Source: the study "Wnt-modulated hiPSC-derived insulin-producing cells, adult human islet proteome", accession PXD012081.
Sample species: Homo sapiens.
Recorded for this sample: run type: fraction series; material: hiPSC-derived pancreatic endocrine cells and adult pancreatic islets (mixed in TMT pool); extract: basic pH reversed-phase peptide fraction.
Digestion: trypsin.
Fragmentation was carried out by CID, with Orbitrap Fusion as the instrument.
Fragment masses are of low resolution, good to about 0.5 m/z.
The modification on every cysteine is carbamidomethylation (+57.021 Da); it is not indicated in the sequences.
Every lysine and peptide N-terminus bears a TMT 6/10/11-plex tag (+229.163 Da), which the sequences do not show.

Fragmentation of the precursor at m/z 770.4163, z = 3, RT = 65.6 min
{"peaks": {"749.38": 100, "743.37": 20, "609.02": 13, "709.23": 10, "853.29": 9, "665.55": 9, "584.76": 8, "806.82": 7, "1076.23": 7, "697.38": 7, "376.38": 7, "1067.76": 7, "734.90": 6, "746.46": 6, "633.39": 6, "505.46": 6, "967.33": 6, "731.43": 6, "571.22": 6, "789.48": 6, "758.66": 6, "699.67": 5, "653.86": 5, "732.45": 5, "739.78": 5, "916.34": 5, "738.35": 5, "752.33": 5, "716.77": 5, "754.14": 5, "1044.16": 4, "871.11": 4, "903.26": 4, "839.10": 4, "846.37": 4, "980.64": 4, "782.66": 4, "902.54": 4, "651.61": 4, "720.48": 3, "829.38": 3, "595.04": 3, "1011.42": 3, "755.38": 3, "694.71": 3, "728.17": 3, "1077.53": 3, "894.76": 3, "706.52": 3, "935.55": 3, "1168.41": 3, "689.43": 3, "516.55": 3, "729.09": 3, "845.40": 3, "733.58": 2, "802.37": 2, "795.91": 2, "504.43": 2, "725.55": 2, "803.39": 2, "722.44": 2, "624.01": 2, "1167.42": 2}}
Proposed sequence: REGSFPQGQLSM(ox)LQEK
Probability: 99%
Other possibilities: none close
Calculated monoisotopic mass: 2308.2251 Da; Backbone bonds with an ion: 7 of 15; Measured neutral mass: 2308.227 Da
Fragment matches: 376.38 [y1+], 505.46 [y2+], 633.39 [y3+], 746.46 [y4+], 980.64 [y6+], 609.02 [b9++], 665.55 [b10++], 709.23 [b11++], 743.37 [y11-H2O++]